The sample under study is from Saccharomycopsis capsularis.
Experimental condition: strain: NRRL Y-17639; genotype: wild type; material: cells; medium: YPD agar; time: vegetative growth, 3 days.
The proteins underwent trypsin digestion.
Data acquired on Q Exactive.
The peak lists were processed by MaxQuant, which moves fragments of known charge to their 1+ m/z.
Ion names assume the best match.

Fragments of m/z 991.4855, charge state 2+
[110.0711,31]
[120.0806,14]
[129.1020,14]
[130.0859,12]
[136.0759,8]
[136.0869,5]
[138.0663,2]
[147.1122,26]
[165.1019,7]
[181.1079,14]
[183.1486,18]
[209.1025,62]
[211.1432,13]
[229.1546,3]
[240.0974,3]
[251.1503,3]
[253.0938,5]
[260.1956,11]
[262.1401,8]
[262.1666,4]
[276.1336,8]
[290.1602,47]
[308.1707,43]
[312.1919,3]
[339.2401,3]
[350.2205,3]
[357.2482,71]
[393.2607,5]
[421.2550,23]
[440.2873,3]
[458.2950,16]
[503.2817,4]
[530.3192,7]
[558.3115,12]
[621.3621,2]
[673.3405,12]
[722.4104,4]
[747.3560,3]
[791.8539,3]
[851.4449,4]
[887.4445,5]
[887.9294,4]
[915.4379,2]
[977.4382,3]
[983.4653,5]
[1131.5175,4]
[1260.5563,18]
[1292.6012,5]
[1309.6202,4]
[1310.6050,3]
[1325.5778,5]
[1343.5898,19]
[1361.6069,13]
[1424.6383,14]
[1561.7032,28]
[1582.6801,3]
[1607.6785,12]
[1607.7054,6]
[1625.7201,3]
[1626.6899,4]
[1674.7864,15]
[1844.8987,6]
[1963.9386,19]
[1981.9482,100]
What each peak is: no assignments
Peptide call: no confident match
Neutral mass: 1980.956 Da